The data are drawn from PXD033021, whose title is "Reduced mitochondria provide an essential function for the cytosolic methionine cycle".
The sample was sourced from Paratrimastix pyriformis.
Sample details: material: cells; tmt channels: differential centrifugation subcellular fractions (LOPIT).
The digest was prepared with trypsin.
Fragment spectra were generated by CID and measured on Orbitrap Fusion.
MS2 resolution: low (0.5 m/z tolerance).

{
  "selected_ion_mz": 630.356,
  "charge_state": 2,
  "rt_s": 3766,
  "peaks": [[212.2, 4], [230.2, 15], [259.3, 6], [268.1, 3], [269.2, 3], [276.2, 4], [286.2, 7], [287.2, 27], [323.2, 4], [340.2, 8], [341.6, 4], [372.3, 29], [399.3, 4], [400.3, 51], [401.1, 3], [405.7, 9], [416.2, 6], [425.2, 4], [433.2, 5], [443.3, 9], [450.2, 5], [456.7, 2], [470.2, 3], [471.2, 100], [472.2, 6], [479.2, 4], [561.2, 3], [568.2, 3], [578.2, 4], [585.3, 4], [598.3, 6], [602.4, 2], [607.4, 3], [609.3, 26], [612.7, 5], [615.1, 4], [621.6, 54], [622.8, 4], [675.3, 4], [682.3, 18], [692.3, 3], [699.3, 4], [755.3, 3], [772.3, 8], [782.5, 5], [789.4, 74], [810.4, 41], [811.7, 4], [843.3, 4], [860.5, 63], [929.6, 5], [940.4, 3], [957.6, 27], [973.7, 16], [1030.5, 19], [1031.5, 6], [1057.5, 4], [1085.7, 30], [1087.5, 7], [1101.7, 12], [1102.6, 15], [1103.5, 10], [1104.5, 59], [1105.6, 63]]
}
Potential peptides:
- [TMT6plex]-GIAPNQFQR [very strong, 99%]
Modified residues: a TMT 6/10/11-plex tag on the N-terminus
Cleavages seen: 8 of 8
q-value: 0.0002
Observed mass: 1258.697 Da
Order not shown by the fragments: none
Identified fragments: 471.2 is b3, 789.4 is y6, 860.5 is y7, 621.6 is precursor-H2O 2+, 400.3 is b2, 810.4 is b6, 1085.7 is b8, 372.3 is a2, 957.6 is b7, 287.2 is b1, 682.3 is b5, 973.7 is y8, 443.3 is a3, 772.3 is y6-NH3, 286.2 is y2-NH3, 259.3 is a1, 472.2 is b3 M+1, 450.2 is y3, 433.2 is y3-NH3, 782.5 is a6, 929.6 is a7, 675.3 is y5-NH3, 578.2 is y4, 692.3 is y5, 940.4 is b7-NH3, 401.1 is b2 M+1, 561.2 is y4-NH3